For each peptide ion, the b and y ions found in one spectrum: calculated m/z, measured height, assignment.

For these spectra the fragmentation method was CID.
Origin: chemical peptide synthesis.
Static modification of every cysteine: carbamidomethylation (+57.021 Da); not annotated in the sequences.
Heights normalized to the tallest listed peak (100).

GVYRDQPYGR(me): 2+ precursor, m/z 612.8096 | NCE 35
(189.135,4%) = y(1), (246.156,2%) = y(2), (320.160,2%) = b(3), (375.182,1%) = y(6)++, (408.704,1%) = b(7)++
(409.219,2%) = y(3), (453.233,3%) = y(7)++, (476.262,10%) = b(4), (506.272,32%) = y(4), (518.746,2%) = b(9)++
(534.765,4%) = y(8)++, (584.299,3%) = y(9)++, (591.289,100%) = b(5), (634.331,57%) = y(5), (719.347,21%) = b(6)
(749.358,22%) = y(6), (816.400,2%) = b(7), (979.463,9%) = b(8), (1036.485,21%) = b(9)

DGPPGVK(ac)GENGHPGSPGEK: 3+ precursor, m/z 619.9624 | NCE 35
(270.108,4%) = b(3), (367.161,2%) = b(4), (424.183,2%) = b(5), (433.212,2%) = y(9)++, (490.233,6%) = y(10)++
(523.251,8%) = b(6), (525.746,2%) = b(11)++, (554.755,4%) = y(11)++, (583.265,37%) = y(12)++, (594.276,4%) = b(12)++
(668.318,60%) = y(13)++, (671.336,6%) = y(7), (693.357,6%) = b(7), (717.852,12%) = y(14)++, (746.363,35%) = y(15)++
(750.378,2%) = b(8), (794.889,100%) = y(16)++, (843.416,8%) = y(17)++

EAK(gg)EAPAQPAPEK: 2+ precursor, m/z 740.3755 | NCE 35
(373.208,30%) = y(3), (443.225,27%) = b(3), (444.245,6%) = y(4), (541.298,62%) = y(5), (554.275,16%) = b(10)++
(572.267,5%) = b(4), (640.336,34%) = y(11)++, (643.305,9%) = b(5), (669.357,4%) = y(6), (675.854,5%) = y(12)++
(811.394,2%) = b(7), (837.446,100%) = y(8), (908.484,48%) = y(9), (939.453,13%) = b(8), (1037.526,33%) = y(10)
(1107.543,8%) = b(10), (1333.638,2%) = b(12)

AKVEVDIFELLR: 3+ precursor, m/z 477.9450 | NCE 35
(175.119,16%) = y(1), (200.139,4%) = b(2), (201.147,4%) = y(3)++, (265.668,8%) = y(4)++, (288.203,32%) = y(2)
(321.676,5%) = b(6)++, (339.203,100%) = y(5)++, (378.219,26%) = b(7)++, (395.745,16%) = y(6)++, (401.287,60%) = y(3)
(428.250,9%) = b(4), (451.753,32%) = b(8)++, (453.258,10%) = y(7)++, (502.792,6%) = y(8)++, (516.274,49%) = b(9)++
(527.319,11%) = b(5), (530.330,99%) = y(4), (567.314,1%) = y(9)++, (572.816,13%) = b(10)++, (616.848,4%) = y(10)++
(629.358,27%) = b(11)++, (642.346,28%) = b(6), (677.398,56%) = y(5), (680.895,1%) = y(11)++, (755.430,66%) = b(7)
(790.482,3%) = y(6), (902.498,9%) = b(8), (1031.541,4%) = b(9), (1144.625,2%) = b(10)